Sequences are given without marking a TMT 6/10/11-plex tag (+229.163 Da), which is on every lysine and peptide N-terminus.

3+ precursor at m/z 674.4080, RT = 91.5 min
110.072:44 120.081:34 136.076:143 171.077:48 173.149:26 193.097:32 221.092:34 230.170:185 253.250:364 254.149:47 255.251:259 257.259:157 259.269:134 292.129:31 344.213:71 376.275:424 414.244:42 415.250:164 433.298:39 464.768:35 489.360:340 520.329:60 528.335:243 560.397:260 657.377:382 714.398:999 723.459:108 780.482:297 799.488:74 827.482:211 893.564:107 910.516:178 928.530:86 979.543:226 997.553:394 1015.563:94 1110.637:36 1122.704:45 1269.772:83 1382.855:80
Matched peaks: {"376.275": "y(1) +K", "489.360": "y(2) +I", "560.397": "y(3) +A", "723.459": "y(4) +Y", "780.482": "y(5) +G", "893.564": "y(6) +I", "344.213": "b(1) +N", "415.250": "b(2) +A", "528.335": "b(3) +L", "657.377": "b(4) +E", "714.398": "b(5) +G", "827.482": "b(6) +L", "928.530": "b(7) +T", "1015.563": "b(8) +S", "910.516": "b(7)-18", "997.553": "b(8)-18", "1110.637": "b(9)-18", "799.488": "a(6)", "193.097": "int GY-28", "221.092": "int GY", "292.129": "int GYA", "136.076": "imm Y", "230.170": "whole tag"}
Sequences that fit:
* NALEGLTSIIGYAIK	confident
Mods: only the fixed ones
Precursor error: +2.3 ppm
Bond coverage: 14 of 14
Protein: diaminopimelate decarboxylase (KIW84_024451, A0A9D5BCC6)
Position in protein: 115-129
Organism: Pisum sativum
Precursor neutral mass: 2020.202 Da
Order taken from the database: none

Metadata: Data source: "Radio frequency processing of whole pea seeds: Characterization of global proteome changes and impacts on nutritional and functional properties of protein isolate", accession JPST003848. The analysed material came from Lathyrus oleraceus subsp. oleraceus. Recorded for this sample: material: seed protein isolate. Protease for the digest: trypsin. Measurements were performed with Q Exactive as the instrument.